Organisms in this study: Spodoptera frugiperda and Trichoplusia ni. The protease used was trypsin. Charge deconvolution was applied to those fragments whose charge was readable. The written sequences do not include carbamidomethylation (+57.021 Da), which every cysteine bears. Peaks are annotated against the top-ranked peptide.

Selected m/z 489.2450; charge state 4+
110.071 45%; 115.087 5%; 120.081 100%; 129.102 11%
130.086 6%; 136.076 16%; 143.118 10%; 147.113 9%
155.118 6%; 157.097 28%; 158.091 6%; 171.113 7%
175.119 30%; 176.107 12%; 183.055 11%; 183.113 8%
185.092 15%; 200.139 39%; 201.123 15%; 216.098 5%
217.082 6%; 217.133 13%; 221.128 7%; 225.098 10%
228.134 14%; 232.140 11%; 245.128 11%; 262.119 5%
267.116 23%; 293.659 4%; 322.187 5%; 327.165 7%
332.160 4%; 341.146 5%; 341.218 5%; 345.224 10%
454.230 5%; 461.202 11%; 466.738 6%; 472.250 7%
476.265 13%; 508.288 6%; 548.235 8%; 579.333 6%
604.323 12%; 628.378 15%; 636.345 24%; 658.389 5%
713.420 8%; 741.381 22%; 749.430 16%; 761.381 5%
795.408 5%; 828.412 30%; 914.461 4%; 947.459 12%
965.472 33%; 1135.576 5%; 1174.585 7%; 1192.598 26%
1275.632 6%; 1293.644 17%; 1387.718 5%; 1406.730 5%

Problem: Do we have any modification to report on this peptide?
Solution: No, none to report.

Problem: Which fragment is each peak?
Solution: 175.119 y1, 232.140 y2, 345.224 y3, 476.265 y4, 604.323 y5, 741.381 y6, 828.412 y7, 965.472 y8, 1135.576 y10, 1192.598 y11, 1293.644 y12, 1406.730 y13, 761.381 y14^2+, 185.092 b2, 332.160 b3, 548.235 b5, 158.091 y1-17, 947.459 y8-18, 1174.585 y11-18, 1275.632 y12-18, 157.097 a2, 143.118 internal-GI-28, 171.113 internal-GI, 216.098 internal-TGG, 217.082 internal-TD, 217.133 internal-PF-28, 225.098 internal-HS, 228.134 internal-GGI, 245.128 internal-PF, 461.202 internal-PFTD, 110.071 imm. H, 120.081 imm. F

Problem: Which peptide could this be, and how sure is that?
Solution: SPFTDLTGGIHSHQMLGR
ID confidence: 99%
Lower-ranked matches: none in contention

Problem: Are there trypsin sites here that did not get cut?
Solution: The peptide contains none.